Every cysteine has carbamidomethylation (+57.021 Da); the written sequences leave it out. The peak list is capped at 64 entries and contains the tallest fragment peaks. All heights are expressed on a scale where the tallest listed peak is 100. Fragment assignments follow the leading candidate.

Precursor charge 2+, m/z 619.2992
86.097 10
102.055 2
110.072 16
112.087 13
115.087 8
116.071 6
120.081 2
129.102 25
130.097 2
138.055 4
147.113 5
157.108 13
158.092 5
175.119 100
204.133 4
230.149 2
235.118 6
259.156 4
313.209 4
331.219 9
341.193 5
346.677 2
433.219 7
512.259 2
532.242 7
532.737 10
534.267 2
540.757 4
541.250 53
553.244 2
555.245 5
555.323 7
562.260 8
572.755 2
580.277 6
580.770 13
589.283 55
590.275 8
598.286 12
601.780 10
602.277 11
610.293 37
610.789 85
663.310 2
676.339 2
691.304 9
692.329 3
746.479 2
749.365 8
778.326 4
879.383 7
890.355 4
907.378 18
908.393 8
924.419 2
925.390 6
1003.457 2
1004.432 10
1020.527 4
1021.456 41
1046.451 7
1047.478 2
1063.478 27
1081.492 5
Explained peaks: 175.119 y1 +R, 331.219 y2 +R, 676.339 y5 +ESE, 1081.492 y8 +FEE, 541.250 y8^2, 433.219 b3 +RFE, 562.260 b4 +E, 691.304 b5 +E, 907.378 b7 +SE, 1063.478 b8 +R, 532.242 b8^2, 157.108 y1-H2O, 158.092 y1-NH3, 313.209 y2-H2O, 532.737 y8-NH3^2, 890.355 b7-NH3, 1046.451 b8-NH3, 534.267 a4, 663.310 a5, 879.383 a7, 610.293 precursor-H2O^2, 610.789 precursor-NH3^2, 102.055 Imm-E, 112.087 Imm-R-NH3, 120.081 Imm-F
First choice: RFEEESERR
Match confidence: very high
Modifications: none
Elemental formula: C50H80N18O19
Monoisotopic mass: 1236.5847 Da
Error: -0.7 ppm
Share of listed intensity explained: 57%
Bonds covered: 6 of 8
Precursor neutral mass: 1236.584 Da

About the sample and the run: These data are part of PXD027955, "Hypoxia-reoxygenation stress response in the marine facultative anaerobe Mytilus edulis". Material from Mytilus edulis was analysed. Protein digestion was performed with trypsin. Instrument of acquisition: Q Exactive.